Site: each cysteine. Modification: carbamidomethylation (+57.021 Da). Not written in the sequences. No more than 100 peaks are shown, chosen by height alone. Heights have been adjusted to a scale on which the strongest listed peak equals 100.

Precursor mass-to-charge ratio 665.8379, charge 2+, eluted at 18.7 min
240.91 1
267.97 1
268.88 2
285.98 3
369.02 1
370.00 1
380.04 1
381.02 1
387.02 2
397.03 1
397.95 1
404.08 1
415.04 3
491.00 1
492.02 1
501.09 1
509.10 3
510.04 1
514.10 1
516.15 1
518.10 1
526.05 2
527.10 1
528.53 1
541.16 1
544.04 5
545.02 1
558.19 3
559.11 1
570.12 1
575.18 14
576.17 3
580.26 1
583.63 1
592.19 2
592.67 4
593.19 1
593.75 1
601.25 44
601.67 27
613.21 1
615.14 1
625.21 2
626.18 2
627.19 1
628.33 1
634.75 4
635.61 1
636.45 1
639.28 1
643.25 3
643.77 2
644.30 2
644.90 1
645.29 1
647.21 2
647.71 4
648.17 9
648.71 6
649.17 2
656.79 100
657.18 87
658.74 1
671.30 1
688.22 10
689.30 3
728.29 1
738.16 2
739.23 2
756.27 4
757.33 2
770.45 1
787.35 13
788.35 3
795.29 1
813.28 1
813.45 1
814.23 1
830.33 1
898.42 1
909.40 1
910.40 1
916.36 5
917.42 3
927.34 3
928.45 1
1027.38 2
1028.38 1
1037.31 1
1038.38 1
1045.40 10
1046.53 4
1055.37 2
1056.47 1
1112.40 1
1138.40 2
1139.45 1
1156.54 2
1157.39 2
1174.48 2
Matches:
  EREEVIGNQTR (0.99)
Formula: C53H91N19O21
Theoretical neutral mass: 1329.6637 Da
Explained intensity: 55%
Cleavages seen: 9 of 10
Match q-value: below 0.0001
Interpreted peaks: 268.88 = b2-NH3, 285.98 = b2, 415.04 = b3, 526.05 = b4-H2O, 544.04 = b4, 545.02 = b4 M+1, 558.19 = y5-NH3, 559.11 = y5-NH3 M+1, 575.18 = y5, 576.17 = y5 M+1, 601.25 = y10^2, 643.25 = b5, 656.79 = precursor-H2O^2, 688.22 = y6, 689.30 = y6 M+1, 756.27 = b6, 757.33 = b6 M+1, 787.35 = y7, 788.35 = y7 M+1, 916.36 = y8, 917.42 = y8 M+1, 927.34 = b8, 928.45 = b8 M+1, 1045.40 = y9, 1046.53 = y9 M+1, 1055.37 = b9, 1056.47 = b9 M+1, 1138.40 = b10-H2O, 1156.54 = b10, 1157.39 = b10 M+1

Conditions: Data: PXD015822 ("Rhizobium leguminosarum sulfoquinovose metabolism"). Material from Rhizobium cf. leguminosarum was analysed. Sample conditions: material: whole cell lysate; treatment: sulfoquinovose. Enzymatic digestion was performed using trypsin. MS instrument: LTQ Orbitrap Elite | fragmentation: CID. Fragment masses are of low resolution, good to about 0.5 m/z.